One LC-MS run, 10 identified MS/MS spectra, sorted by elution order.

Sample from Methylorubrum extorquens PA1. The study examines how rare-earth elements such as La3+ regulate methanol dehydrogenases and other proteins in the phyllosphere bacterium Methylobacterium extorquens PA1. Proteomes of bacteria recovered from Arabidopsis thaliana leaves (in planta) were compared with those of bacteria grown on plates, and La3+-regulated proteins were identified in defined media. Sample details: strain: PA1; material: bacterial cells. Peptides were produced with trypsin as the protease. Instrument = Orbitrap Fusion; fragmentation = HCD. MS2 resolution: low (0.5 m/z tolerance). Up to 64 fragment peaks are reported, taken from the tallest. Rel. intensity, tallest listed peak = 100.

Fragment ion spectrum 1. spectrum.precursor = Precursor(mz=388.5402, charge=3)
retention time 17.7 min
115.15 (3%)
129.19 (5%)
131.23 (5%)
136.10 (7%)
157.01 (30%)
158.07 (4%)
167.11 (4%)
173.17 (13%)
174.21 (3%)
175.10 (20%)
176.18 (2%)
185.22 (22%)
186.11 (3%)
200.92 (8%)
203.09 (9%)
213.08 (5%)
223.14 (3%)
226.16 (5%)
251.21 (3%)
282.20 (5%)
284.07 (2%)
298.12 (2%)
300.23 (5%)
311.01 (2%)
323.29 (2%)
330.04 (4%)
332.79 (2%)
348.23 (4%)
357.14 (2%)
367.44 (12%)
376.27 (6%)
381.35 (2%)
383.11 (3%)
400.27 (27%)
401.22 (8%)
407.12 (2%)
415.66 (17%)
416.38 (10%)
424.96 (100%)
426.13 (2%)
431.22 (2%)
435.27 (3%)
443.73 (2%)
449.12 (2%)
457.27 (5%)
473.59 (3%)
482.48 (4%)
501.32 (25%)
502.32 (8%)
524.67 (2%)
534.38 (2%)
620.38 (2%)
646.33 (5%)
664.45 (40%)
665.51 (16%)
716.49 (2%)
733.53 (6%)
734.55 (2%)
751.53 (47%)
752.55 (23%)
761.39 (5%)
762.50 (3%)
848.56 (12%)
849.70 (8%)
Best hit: ISDPSYTPKR 99%
Modifications: none
Calculated mass: 1162.5982 Da
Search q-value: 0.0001
Matched peaks: 136.10: Y immonium; 157.01: y1-H2O; 173.17: a2; 175.10: y1; 298.12: b3-H2O; 367.44: y6-H2O(2+); 376.27: y6(2+); 400.27: y3; 401.22: y3+i; 415.66: y7-H2O(2+); 424.96: y7(2+); 501.32: y4; 502.32: y4+i; 664.45: y5; 665.51: y5+i; 751.53: y6; 752.55: y6+i; 848.56: y7; 849.70: y7+i

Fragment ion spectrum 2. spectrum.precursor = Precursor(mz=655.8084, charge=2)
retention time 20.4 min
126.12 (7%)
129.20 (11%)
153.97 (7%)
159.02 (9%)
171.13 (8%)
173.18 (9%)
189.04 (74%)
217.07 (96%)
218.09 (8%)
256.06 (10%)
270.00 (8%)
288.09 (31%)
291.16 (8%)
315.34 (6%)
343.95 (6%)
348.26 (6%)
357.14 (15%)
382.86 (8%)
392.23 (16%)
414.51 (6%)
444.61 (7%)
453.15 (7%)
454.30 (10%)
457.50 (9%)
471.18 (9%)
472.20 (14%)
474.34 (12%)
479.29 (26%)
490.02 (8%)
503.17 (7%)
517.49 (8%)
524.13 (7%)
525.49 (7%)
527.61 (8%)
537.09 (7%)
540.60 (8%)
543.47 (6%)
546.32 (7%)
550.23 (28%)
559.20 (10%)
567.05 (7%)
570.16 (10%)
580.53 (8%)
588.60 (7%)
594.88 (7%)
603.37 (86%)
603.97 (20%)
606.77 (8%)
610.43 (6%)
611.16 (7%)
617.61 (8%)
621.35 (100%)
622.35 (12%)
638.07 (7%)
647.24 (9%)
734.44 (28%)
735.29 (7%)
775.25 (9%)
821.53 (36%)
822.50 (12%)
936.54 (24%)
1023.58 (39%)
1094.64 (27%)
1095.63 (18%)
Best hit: SEASDSIAASTGSK 99%
Modifications: none
Calculated mass: 1309.5998 Da
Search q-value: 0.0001
Matched peaks: 129.20: y1-H2O; 189.04: a2; 217.07: b2; 270.00: b3-H2O; 288.09: b3; 291.16: y3; 357.14: b4-H2O; 392.23: y4; 472.20: b5-H2O; 479.29: y5; 550.23: y6; 559.20: b6-H2O; 603.37: y13-H2O(2+) or y7-H2O; 621.35: y7; 622.35: y7+i; 734.44: y8; 735.29: y8+i; 821.53: y9; 822.50: y9+i; 936.54: y10; 1023.58: y11; 1094.64: y12; 1095.63: y12+i

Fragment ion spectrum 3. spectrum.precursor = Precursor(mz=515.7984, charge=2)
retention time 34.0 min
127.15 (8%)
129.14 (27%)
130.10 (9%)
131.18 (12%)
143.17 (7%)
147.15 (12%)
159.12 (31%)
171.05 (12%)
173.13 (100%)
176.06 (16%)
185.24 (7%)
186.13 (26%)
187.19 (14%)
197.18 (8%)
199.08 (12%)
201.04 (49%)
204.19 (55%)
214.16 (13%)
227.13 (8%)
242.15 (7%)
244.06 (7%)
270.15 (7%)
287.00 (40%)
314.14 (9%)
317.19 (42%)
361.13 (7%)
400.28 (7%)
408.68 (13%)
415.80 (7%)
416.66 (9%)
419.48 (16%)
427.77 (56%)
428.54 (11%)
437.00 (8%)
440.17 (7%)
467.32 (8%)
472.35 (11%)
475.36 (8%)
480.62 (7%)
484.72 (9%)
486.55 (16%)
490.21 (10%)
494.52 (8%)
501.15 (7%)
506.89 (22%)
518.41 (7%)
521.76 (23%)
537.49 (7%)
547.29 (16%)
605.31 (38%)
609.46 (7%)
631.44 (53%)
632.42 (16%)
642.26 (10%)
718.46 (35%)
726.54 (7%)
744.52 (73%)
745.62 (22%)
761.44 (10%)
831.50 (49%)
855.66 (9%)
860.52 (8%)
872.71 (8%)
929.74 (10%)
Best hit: TGQINTVLGK 99%
Modifications: none
Calculated mass: 1029.5819 Da
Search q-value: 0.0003
Matched peaks: 129.14: y1-H2O; 131.18: a2; 147.15: y1; 159.12: b2; 186.13: y2-H2O; 204.19: y2; 270.15: b3-NH3; 317.19: y3; 400.28: b4; 437.00: y8(2+); 506.89: parent-H2O(2+); 631.44: y6; 632.42: y6+i; 726.54: y7-H2O; 744.52: y7; 745.62: y7+i; 872.71: y8

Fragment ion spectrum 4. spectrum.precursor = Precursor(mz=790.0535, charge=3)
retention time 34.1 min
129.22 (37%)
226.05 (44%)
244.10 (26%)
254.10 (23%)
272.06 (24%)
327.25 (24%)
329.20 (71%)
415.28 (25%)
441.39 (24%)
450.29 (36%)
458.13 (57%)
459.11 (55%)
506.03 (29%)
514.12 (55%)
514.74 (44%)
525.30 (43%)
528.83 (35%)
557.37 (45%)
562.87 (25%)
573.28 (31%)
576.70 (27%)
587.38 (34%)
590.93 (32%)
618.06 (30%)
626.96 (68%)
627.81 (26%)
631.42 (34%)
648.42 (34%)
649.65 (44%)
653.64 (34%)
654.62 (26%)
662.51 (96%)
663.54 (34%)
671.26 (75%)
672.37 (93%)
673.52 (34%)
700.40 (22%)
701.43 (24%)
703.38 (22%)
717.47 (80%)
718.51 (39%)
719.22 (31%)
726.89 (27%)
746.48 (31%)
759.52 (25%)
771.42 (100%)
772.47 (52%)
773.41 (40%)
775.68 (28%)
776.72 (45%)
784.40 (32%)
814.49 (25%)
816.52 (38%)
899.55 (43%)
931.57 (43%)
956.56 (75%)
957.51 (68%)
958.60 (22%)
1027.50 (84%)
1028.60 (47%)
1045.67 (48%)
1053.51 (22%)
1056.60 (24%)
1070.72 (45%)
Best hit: GADPTKTSAQVNQNGQVDVEGPR 99%
Modifications: none
Calculated mass: 2367.1415 Da
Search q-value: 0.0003
Protein match: DUF2155 domain-containing protein (BK022_17145, A0A1S1P394)
Protein's organism: Methylorubrum extorquens
Matched peaks: 129.22: b2; 244.10: b3; 329.20: y3; 415.28: b9(2+); 458.13: y4; 528.83: b11(2+); 557.37: y5; 672.37: y6; 673.52: y6+i; 771.42: y7; 772.47: y7+i; 784.40: parent-H2O(3+); 899.55: y8; 956.56: y9; 1053.51: y10-NH3; 1056.60: b11

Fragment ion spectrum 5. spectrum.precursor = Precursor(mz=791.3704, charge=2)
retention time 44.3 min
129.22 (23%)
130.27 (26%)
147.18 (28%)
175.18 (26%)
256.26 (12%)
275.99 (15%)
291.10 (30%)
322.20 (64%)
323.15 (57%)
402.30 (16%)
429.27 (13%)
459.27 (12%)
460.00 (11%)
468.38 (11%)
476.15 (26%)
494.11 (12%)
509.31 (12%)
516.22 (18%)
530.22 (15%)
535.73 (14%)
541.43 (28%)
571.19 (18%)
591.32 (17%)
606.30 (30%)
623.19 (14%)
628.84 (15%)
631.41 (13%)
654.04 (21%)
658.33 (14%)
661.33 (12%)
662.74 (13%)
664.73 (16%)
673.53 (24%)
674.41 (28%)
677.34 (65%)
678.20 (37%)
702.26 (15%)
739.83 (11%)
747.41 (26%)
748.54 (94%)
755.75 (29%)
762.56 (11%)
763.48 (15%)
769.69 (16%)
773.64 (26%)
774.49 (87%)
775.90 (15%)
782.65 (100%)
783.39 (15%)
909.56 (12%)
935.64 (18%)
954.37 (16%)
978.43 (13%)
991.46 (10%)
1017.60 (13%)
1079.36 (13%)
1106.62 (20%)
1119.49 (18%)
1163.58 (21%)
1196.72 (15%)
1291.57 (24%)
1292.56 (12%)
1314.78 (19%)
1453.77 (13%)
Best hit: [-17.0265]-QRFEEFNTAGQGSK 99%
Modifications: cyclisation to pyroglutamate on the N-terminus
Calculated mass: 1580.7219 Da
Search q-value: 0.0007
Protein match: Fructose-1,6-bisphosphate aldolase (fba, A0A1S1NYK5)
Protein's organism: Methylorubrum extorquens
Matched peaks: 129.22: y1-H2O; 147.18: y1; 291.10: y3; 402.30: y4-NH3; 476.15: y5; 516.22: a4; 530.22: y6-NH3; 631.41: y7-NH3; 673.53: b5; 762.56: y8; 782.65: parent-H2O(2+); 909.56: y9; 1017.60: b8-H2O; 1106.62: b9; 1163.58: b10; 1291.57: b11; 1292.56: b11+i; 1314.78: y12; 1453.77: y13-NH3

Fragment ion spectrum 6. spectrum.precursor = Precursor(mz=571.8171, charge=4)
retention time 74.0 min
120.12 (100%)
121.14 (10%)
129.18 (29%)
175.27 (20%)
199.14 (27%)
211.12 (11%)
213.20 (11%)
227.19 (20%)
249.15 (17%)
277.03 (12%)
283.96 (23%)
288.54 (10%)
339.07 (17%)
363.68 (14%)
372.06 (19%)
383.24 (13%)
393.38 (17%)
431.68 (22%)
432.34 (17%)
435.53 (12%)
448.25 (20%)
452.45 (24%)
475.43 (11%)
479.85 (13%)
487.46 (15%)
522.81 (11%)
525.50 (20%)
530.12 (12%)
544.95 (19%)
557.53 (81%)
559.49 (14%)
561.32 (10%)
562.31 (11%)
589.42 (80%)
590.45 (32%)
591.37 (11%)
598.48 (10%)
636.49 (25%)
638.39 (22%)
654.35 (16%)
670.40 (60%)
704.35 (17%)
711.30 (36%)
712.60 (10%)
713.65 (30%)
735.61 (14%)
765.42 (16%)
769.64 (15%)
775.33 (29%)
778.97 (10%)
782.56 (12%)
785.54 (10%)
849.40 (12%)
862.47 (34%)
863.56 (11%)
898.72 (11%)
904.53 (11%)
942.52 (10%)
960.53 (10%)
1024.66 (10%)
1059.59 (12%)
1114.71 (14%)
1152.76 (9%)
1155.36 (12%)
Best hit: FEIRGPDGSVLPLKADPVAFR 99%
Modifications: none
Calculated mass: 2283.2376 Da
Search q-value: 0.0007
Protein match: 1,4-alpha-glucan branching enzyme GlgB (glgB, A0A1S1PA53)
Protein's organism: Methylorubrum extorquens
Matched peaks: 120.12: F immonium; 175.27: y1; 249.15: a2; 277.03: b2; 393.38: y3; 452.45: y8(2+); 475.43: y4-NH3; 530.12: b10(2+); 557.53: y10(2+); 589.42: y5; 590.45: y5+i; 670.40: y19(3+); 704.35: y6 or b20(3+); 735.61: y14(2+); 775.33: y7; 942.52: b9-NH3

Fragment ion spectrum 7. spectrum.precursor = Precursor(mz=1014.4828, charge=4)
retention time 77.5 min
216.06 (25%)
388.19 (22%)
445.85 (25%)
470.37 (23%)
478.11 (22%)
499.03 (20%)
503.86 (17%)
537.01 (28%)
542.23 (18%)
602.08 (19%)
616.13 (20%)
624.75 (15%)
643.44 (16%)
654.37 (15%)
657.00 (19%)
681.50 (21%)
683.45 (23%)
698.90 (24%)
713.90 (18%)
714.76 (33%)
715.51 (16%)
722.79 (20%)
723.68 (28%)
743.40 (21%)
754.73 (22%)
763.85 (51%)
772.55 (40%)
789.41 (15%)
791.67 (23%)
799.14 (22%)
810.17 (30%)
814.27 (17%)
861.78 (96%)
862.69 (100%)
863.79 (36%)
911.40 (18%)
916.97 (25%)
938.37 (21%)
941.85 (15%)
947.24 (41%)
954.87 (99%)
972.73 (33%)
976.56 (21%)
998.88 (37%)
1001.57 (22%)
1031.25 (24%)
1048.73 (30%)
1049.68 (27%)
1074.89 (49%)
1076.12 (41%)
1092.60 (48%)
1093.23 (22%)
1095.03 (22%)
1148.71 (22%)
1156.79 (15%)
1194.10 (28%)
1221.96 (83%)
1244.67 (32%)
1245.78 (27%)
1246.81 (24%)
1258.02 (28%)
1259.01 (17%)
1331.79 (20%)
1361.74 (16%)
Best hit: TNEATYSHAPGTITVAEESTSWPGVSHPTYTGGLGFGFK 90%
Modifications: none
Calculated mass: 4053.9021 Da
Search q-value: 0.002
Protein match: 1,4-alpha-glucan branching enzyme GlgB (glgB, A0A1S1PA53)
Protein's organism: Methylorubrum extorquens
Matched peaks: 216.06: b2; 388.19: a4; 537.01: b10(2+); 772.55: b15(2+); 861.78: y17(2+); 954.87: y18(2+); 1031.25: b20(2+); 1048.73: y20(2+); 1074.89: b21(2+); 1156.79: y22(2+); 1244.67: y12; 1245.78: y12+i

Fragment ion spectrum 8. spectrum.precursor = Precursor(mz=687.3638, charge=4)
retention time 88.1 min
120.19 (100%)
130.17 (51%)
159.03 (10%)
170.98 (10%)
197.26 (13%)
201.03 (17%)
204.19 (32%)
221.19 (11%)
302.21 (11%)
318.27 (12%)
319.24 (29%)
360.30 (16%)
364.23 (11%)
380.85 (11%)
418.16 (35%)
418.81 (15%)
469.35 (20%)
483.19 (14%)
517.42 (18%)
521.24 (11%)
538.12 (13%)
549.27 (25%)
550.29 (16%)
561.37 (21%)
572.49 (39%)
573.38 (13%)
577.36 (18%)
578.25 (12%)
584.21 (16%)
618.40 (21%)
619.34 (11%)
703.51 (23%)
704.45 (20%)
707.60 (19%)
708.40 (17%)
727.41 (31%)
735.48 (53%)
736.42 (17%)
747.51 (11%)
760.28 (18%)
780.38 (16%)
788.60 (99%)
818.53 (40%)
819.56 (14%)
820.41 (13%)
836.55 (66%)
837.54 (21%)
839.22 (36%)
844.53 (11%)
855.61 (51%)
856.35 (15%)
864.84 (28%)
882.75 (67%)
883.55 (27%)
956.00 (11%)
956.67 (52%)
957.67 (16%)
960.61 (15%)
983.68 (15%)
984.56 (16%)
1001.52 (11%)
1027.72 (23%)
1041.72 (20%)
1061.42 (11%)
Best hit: [-17.0265]-QLRPAWTFSTGLLNGHEGAPLVVDGK 99%
Modifications: cyclisation to pyroglutamate on the N-terminus
Calculated mass: 2745.4238 Da
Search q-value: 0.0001
Matched peaks: 120.19: F immonium; 159.03: W immonium; 197.26: a2; 204.19: y2; 302.21: y3-NH3; 319.24: y3; 364.23: b3-NH3 or y7(2+); 418.16: y4; 418.81: b7(2+); 517.42: y5; 549.27: b5; 561.37: y11(2+); 703.51: y14(2+); 727.41: y7; 735.48: b6; 736.42: b6+i; 760.28: y15(2+); 788.60: y16(2+); 818.53: b7-H2O; 819.56: b7-H2O+i; 836.55: b7; 837.54: b7+i; 839.22: y17(2+); 855.61: y9; 882.75: y18(2+); 956.00: y19(2+); 983.68: b8; 984.56: y10

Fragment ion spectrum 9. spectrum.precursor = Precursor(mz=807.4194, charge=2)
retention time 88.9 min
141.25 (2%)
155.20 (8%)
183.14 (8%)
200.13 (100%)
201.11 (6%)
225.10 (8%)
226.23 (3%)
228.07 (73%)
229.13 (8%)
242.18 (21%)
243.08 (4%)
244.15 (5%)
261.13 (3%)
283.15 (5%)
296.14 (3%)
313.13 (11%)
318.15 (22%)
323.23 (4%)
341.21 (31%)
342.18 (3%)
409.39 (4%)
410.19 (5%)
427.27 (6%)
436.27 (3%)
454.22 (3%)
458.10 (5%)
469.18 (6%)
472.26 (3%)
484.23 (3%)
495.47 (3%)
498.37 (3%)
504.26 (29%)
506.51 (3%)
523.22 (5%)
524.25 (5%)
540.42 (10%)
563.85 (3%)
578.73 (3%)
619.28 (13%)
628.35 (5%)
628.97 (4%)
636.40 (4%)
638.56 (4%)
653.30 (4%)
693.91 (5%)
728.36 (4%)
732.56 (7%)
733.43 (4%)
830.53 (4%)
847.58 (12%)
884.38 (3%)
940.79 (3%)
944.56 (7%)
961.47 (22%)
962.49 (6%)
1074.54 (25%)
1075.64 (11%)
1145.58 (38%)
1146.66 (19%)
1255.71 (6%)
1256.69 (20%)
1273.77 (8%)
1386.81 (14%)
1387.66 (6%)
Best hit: NIIQALNDLDWGNK 99%
Modifications: none
Calculated mass: 1612.8209 Da
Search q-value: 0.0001
Protein match: CoA ester lyase (mclA, P71503)
Protein's organism: Methylorubrum extorquens
Matched peaks: 200.13: a2; 228.07: b2; 244.15: y2-NH3; 261.13: y2; 313.13: a3; 318.15: y3; 323.23: b3-H2O; 341.21: b3; 469.18: b4; 504.26: y4; 523.22: b5-NH3; 540.42: b5; 619.28: y5; 636.40: b6-NH3; 653.30: b6; 693.91: y12(2+); 732.56: y6; 830.53: y7-NH3; 847.58: y7; 944.56: y8-NH3; 961.47: y8; 962.49: y8+i; 1074.54: y9; 1075.64: y9+i; 1145.58: y10; 1146.66: y10+i; 1255.71: y11-H2O; 1256.69: y11-NH3; 1273.77: y11; 1386.81: y12; 1387.66: y12+i

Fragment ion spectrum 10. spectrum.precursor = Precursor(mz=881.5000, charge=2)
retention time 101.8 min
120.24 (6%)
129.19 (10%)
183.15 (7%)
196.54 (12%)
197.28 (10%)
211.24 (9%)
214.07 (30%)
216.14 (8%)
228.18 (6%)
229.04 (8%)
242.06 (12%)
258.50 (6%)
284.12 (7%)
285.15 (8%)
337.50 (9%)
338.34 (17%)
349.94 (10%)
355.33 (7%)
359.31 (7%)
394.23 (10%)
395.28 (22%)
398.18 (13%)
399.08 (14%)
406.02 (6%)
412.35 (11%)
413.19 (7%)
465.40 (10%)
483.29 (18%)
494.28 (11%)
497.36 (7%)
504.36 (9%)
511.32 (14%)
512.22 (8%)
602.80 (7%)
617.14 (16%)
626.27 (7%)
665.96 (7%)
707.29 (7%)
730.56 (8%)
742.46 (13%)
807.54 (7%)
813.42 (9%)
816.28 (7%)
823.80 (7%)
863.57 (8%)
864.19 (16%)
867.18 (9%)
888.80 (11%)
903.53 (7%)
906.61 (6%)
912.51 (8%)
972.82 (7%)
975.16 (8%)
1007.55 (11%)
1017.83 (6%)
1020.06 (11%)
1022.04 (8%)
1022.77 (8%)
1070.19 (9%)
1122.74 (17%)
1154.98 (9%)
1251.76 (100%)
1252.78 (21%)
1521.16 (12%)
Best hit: QILGVPFTVGFVEISR 99%
Modifications: none
Calculated mass: 1760.9825 Da
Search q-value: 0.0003
Protein match: Uncharacterized protein (BK022_13130, A0A1S1P6T1)
Protein's organism: Methylorubrum extorquens
Matched peaks: 120.24: F immonium; 214.07: a2; 242.06: b2; 338.34: b3-NH3; 355.33: b3; 394.23: b4-H2O; 395.28: b4-NH3; 412.35: b4; 483.29: a5; 494.28: b5-NH3; 504.36: y4; 511.32: b5; 626.27: y11(2+); 807.54: y7; 906.61: y8; 1007.55: y9; 1251.76: y11; 1252.78: y11+i